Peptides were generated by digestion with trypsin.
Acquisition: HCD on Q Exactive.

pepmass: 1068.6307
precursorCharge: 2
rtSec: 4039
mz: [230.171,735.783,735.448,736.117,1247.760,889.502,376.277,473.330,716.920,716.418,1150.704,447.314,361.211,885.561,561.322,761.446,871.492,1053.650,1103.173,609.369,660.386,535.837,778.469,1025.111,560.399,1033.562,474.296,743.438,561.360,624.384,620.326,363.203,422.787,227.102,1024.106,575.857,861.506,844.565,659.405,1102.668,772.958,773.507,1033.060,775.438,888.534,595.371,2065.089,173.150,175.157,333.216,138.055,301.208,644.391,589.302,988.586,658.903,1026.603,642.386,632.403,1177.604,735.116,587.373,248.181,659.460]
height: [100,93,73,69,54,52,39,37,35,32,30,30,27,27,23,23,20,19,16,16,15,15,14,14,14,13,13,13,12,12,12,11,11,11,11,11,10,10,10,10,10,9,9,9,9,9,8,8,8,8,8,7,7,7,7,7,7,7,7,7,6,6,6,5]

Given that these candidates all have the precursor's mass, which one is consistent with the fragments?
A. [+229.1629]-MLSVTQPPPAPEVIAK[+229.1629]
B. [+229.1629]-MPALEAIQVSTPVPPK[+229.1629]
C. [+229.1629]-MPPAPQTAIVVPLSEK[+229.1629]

A, [+229.1629]-MLSVTQPPPAPEVIAK[+229.1629]. Count of matched b and y ions: 14 for A, 6 for B and 3 for C.

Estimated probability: 99%
Fragment annotation: 376.277 y1+ | 447.314 y2+ | 560.399 y3+ | 885.561 y6+ | 1053.650 y8+ | 1150.704 y9+ | 575.857 y9++ | 1247.760 y10+ | 624.384 y10++ | 888.534 y15++ | 361.211 b1+ | 474.296 b2+ | 761.446 b5+ | 889.502 b6+ | 642.386 b4-H2O+ | 743.438 b5-H2O+ | 871.492 b6-H2O+ | 333.216 a1+ | 861.506 a6+ | 363.203 int(PPPA) | 589.302 int(PPPAPE) | 230.171 cleaved tag